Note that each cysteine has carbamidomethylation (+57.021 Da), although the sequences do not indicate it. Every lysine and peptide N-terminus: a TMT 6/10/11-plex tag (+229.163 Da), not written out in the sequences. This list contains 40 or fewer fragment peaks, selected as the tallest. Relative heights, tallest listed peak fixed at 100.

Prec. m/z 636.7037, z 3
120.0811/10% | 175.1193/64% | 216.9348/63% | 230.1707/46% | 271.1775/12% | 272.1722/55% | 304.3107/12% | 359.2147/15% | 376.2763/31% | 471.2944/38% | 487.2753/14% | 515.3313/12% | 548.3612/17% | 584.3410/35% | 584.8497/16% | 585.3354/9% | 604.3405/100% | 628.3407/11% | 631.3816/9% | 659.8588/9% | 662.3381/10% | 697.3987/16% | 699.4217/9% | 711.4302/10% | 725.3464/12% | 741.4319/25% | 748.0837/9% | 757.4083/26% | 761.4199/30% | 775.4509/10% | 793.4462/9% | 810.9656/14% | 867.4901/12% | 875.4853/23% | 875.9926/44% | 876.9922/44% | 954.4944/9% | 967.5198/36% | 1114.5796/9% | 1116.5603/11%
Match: EGAPKPEPEQVIR [firm, 99%]
Modified residues: only the fixed ones | Elemental formula: C79[13C]8H144N20[15N]2O25 | Monoisotopic mass: 1907.0882 Da | Precursor error: +0.6 ppm | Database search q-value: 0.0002 | Protein: E3 ubiquitin-protein ligase (Dtx2, A6J094) | Protein positions: 383-395 | Order taken from the database: G2-A3, P4-K5, P6-E7, P8-E9
Peaks accounted for:
120.0811/10% n/a | 175.1193/64% y1 | 216.9348/63% n/a | 230.1707/46% tag ion | 271.1775/12% y2-NH3 | 272.1722/55% n/a | 304.3107/12% n/a | 359.2147/15% b1 | 376.2763/31% n/a | 471.2944/38% b5²⁺ | 487.2753/14% b3 | 515.3313/12% y4 | 548.3612/17% n/a | 584.3410/35% b7²⁺ | 584.8497/16% n/a | 585.3354/9% n/a | 604.3405/100% n/a | 628.3407/11% n/a | 631.3816/9% n/a | 659.8588/9% n/a | 662.3381/10% n/a | 697.3987/16% b9²⁺ | 699.4217/9% n/a | 711.4302/10% y10²⁺ | 725.3464/12% n/a | 741.4319/25% y6 | 748.0837/9% n/a | 757.4083/26% n/a | 761.4199/30% b10²⁺ | 775.4509/10% y12²⁺ | 793.4462/9% n/a | 810.9656/14% b11²⁺ | 867.4901/12% b12²⁺ | 875.4853/23% n/a | 875.9926/44% n/a | 876.9922/44% n/a | 954.4944/9% n/a | 967.5198/36% y8 | 1114.5796/9% n/a | 1116.5603/11% n/a

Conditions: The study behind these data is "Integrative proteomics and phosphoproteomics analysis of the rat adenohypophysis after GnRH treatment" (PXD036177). Sample origin: Rattus norvegicus. Conditions of this sample: material: adenohypophysis; multiplexed conditions: negative control and GnRH (gonadorelin) treated. Digest: trypsin. Precursors were fragmented using HCD; instrument: Q Exactive HF.